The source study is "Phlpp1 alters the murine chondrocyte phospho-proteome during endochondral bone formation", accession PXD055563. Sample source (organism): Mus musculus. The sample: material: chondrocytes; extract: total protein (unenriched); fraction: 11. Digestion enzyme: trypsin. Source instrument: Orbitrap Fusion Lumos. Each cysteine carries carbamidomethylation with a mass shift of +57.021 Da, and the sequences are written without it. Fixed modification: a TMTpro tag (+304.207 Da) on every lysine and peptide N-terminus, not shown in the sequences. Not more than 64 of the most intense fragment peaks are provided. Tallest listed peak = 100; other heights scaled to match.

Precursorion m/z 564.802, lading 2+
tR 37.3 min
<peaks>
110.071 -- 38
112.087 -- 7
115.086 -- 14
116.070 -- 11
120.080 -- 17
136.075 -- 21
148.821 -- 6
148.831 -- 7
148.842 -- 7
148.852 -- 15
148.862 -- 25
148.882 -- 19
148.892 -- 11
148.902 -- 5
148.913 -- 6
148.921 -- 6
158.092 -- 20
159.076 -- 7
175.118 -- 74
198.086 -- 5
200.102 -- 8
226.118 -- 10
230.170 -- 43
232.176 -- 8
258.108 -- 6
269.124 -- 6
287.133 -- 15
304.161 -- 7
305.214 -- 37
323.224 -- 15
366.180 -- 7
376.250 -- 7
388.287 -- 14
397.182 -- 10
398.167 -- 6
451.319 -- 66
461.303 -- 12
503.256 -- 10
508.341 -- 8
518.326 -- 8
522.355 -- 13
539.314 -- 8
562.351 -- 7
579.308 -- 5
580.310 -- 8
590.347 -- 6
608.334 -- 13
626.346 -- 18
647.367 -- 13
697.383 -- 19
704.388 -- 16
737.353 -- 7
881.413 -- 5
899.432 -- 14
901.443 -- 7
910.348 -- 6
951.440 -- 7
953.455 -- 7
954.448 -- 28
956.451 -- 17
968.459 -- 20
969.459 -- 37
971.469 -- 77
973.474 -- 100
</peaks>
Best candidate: SFSAQER (98%)
Monoisotopic mass: 1127.5896 Da | Share of listed intensity explained: 23% | Bonds covered: 6 of 6 | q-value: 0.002 | Protein: StAR-related lipid transfer protein 3 (Stard3, Q61542) | Residues: 231-237 | Organism: Mus musculus
Explained peaks: 112.09 -> immonium R-NH3; 120.08 -> immonium F; 158.09 -> y1-NH3; 175.12 -> y1; 287.13 -> y2-NH3; 304.16 -> y2; 305.21 -> whole tag; 503.26 -> y4; 539.31 -> b2; 608.33 -> b3-H2O; 626.35 -> b3; 697.38 -> b4; 737.35 -> y6